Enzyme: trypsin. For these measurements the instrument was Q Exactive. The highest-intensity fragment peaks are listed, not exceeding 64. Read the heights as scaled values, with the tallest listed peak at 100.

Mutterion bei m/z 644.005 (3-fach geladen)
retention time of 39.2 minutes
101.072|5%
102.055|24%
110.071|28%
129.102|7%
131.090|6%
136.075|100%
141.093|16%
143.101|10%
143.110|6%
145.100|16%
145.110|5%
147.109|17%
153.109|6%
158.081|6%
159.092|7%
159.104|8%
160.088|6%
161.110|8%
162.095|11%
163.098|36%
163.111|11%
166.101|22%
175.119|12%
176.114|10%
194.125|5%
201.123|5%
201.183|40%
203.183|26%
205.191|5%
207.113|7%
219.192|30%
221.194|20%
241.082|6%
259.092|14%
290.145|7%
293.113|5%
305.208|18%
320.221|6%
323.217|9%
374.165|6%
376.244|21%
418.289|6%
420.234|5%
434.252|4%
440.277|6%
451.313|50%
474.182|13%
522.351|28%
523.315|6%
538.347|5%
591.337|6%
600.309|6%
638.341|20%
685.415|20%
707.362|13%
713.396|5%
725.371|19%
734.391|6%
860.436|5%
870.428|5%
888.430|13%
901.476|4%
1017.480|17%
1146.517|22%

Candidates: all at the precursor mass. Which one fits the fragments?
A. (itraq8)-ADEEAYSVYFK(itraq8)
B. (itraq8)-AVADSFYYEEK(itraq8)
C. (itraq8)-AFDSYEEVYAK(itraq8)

Answer: C ((itraq8)-AFDSYEEVYAK(itraq8)).

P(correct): 99%
Annotated peaks:
immonium E: 102.055
immonium Y: 136.075
tag ion: 305.208
b1: 376.244
y1: 451.313
y2: 522.351
b2: 523.315
b3: 638.341
y3: 685.415
b4-H2O: 707.362
b4: 725.371
a5: 860.436
b5-H2O: 870.428
b5: 888.430
b6: 1017.480
b7: 1146.517